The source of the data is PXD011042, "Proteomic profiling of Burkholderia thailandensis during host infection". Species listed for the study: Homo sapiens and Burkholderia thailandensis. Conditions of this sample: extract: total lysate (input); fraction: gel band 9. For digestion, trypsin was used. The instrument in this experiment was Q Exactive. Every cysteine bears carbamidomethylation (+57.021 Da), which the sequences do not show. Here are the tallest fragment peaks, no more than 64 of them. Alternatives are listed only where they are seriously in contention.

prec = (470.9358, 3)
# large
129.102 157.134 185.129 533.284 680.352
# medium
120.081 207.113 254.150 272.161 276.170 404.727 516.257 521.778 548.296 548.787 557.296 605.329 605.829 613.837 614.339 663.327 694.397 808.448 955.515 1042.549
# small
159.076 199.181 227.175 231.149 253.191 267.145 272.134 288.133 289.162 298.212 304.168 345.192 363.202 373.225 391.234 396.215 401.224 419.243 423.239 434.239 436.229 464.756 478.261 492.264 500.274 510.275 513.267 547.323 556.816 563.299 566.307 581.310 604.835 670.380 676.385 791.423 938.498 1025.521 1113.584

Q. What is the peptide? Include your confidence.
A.
1. ALLASFKFPFRN 0.99

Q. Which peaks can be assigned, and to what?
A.
289.16: y(2)
436.23: y(3)
533.28: y(4)
267.15: y(4)²⁺
680.35: y(5)
808.45: y(6)
404.73: y(6)²⁺
955.52: y(7)
478.26: y(7)²⁺
1042.55: y(8)
521.78: y(8)²⁺
1113.58: y(9)
557.30: y(9)²⁺
613.84: y(10)²⁺
670.38: y(11)²⁺
185.13: b(2)
298.21: b(3)
272.13: y(2)-NH3
516.26: y(4)-NH3
663.33: y(5)-NH3
791.42: y(6)-NH3
396.22: y(6)-NH3²⁺
1025.52: y(8)-NH3
513.27: y(8)-NH3²⁺
548.30: y(9)-H2O²⁺
548.79: y(9)-NH3²⁺
604.84: y(10)-H2O²⁺
605.33: y(10)-NH3²⁺
157.13: a(2)
159.08: int(AS)
199.18: int(LL-CO)
227.18: int(LL)
254.15: int(LAS-H2O)
272.16: int(LAS)
276.17: int(FK)
345.19: int(SFK-H2O)
363.20: int(SFK)
373.23: int(KFP)
423.24: int(FKF)
434.24: int(ASFK)
510.28: int(SFKF)
120.08: imm F
605.83: y(10)-NH3²⁺ M+1
614.34: y(10)²⁺ M+1

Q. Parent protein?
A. Large ribosomal subunit protein uL5 (rplE, Q2SU39, Burkholderia thailandensis), residues 168 to 179.

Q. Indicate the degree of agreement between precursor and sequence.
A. Taking 470.9346 as the calculated m/z, the error equals +2.6 ppm.

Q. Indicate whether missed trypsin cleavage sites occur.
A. Missed after K7 and R11; count 2.